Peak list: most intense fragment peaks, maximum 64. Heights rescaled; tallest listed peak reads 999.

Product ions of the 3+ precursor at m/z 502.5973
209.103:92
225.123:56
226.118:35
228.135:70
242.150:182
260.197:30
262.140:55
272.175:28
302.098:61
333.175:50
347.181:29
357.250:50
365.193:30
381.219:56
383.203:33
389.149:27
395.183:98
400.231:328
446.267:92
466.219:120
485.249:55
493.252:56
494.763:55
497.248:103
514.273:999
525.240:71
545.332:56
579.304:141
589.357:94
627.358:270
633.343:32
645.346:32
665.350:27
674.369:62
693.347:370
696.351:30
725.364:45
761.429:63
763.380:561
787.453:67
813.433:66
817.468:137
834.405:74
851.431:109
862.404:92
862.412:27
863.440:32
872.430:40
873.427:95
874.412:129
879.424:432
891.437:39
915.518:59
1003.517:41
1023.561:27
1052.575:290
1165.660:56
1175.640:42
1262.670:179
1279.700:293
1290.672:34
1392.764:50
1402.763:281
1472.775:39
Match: AHWALNWINPQR [99%]
PTMs: none | Formula: C70H100N22O16 | Error: +0.9 ppm | Matched intensity: 47% | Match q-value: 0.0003 | Observed mass: 1504.770 Da | Order taken from the database: A1-H2, P10-R12
Ions assigned:
400.231 y(3)
514.273 y(4)
627.358 y(5)
813.433 y(6)
209.103 b(2)
395.183 b(3)
466.219 b(4)
579.304 b(5)
693.347 b(6)
347.181 b(6)²⁺
879.424 b(7)
383.203 y(3)-NH3
497.248 y(4)-NH3
862.404 b(7)-NH3
665.350 a(6)
851.431 a(7)
226.118 PQ internal
228.135 LN internal
485.249 WALN internal

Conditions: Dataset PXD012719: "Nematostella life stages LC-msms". Species of origin: Nematostella vectensis. Digestion of the proteins employed trypsin. The spectra were recorded on Q Exactive. Charge deconvolution was applied to those fragments whose charge was readable.